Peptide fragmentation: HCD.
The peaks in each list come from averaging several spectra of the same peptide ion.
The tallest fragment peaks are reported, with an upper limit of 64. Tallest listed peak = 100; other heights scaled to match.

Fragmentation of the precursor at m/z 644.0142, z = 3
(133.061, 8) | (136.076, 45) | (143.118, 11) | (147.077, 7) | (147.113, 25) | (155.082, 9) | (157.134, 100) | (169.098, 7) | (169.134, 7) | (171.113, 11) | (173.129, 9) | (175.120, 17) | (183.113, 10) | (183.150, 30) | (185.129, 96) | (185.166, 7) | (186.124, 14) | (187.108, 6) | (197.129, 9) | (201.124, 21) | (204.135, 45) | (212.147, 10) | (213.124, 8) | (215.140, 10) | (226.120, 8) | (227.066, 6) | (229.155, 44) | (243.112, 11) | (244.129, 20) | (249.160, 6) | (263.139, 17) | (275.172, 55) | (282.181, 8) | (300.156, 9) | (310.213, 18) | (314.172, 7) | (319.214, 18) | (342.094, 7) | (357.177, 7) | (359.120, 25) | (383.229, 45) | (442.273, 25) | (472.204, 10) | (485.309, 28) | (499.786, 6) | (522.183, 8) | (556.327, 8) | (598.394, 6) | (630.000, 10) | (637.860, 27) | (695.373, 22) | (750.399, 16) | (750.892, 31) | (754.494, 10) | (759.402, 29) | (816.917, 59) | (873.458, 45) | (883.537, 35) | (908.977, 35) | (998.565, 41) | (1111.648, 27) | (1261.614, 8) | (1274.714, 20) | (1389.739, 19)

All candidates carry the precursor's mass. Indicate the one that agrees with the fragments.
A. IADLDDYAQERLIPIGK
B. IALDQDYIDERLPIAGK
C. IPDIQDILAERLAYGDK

Answer: B
Matching b and y ions: 7 for A, 21 for B and 2 for C.

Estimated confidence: 99%
Matched peaks: 147.11 (y1); 204.14 (y2); 275.17 (y3); 485.31 (y5); 598.39 (y6); 754.49 (y7); 883.54 (y8); 442.27 (y8^2+); 998.57 (y9); 499.79 (y9^2+); 1111.65 (y10); 556.33 (y10^2+); 1274.71 (y11); 637.86 (y11^2+); 1389.74 (y12); 695.37 (y12^2+); 759.40 (y13^2+); 816.92 (y14^2+); 873.46 (y15^2+); 908.98 (y16^2+); 185.13 (b2); 186.12 (y2-H2O); 187.11 (y2-NH3); 750.40 (y13-H2O^2+); 750.89 (y13-NH3^2+); 157.13 (a2); 282.18 (PIA internal); 300.16 (ALD internal); 357.18 (LDQ internal); 359.12 (DQD internal); 472.20 (LDQD internal); 522.18 (DQDY internal); 136.08 (imm(Y))